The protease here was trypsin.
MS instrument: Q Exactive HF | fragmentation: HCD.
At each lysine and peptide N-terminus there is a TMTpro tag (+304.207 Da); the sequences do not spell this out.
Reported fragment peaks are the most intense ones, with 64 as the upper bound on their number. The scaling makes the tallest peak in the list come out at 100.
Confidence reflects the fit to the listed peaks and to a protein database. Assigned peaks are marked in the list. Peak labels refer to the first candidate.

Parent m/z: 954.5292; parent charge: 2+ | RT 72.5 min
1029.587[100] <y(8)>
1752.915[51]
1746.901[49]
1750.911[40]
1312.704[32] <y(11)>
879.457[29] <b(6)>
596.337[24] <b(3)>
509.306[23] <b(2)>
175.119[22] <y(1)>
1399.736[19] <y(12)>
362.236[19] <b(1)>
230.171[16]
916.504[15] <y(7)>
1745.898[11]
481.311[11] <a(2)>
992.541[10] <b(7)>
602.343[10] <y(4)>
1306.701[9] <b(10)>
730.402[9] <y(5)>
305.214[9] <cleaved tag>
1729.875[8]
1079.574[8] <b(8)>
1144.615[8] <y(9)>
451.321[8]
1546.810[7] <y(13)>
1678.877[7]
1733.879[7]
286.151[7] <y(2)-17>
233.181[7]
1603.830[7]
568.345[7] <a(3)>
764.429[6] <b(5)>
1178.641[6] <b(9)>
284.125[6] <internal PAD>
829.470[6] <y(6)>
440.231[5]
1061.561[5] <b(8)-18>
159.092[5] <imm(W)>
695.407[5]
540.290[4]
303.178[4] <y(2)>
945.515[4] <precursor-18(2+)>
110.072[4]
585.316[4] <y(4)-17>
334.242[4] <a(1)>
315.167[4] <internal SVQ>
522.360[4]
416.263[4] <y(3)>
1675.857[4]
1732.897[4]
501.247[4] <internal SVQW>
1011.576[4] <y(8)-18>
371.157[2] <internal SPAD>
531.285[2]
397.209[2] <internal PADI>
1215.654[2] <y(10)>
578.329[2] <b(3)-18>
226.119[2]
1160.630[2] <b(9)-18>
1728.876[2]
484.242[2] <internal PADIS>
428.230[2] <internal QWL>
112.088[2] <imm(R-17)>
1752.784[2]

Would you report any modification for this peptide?
Nope.

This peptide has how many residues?
Length: 14 residues.

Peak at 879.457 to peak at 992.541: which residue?
Gap 113.084: leucine or isoleucine (L/I), residue mass 113.084.

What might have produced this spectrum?
GFSPADISVQWLQR
Estimated confidence: strong, 90%

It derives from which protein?
Immunoglobulin heavy constant mu (Ighm, P01872), residues 356 to 369.

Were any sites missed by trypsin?
No site was missed.

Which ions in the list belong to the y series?
y1, y2, y3, y4, y5, y6, y7, y8, y9, y10, y11, y12 and y13.

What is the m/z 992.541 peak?
m/z: 992.541 | Ion: b(7) | Description: the first 7 residues (GFSPADI), charge 1+